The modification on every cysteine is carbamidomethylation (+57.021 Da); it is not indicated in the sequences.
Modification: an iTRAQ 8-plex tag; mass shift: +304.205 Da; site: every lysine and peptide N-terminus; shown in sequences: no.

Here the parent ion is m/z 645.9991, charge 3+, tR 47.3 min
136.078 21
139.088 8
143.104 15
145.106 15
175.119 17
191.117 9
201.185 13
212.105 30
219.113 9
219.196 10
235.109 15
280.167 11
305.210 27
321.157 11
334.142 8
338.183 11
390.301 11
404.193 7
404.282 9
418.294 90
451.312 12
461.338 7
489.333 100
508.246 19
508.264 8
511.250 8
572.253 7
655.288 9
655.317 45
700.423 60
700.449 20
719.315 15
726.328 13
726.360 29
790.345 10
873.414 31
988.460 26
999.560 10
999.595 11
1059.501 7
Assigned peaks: 175.119: y1+ +R, 338.183: y2+ +Y, 572.253: y4+ +SM(+15.99), 719.315: y5+ +F, 790.345: y6+ +A, 418.294: b1+ +I, 489.333: b2+ +A, 700.423: b4+ +PN, 999.560: b7+ +LAD, 321.157: y2-NH3+, 508.246: y4-CH4SO+, 655.317: y5-CH4SO+, 390.301: a1+, 461.338: a2+, 191.117: int. FA-CO, 219.113: int. FA, 511.250: int. PNLAD, 136.078: Imm-Y, 305.210: tag ion
Candidates: {"IAPNLADFAFSM(+15.99)YR": "secure"}
Molecular formula: C82[13C]7H134N21[15N]O24S
Cleavages seen: 9 of 13
Organism: Felis catus
Order taken from the database: P3-N4, L5-D7, S11-M12

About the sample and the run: Taxon: Felis catus. Sample details: time: 7 days post-infection. Protein cleavage by trypsin. The spectra were recorded on TripleTOF 5600.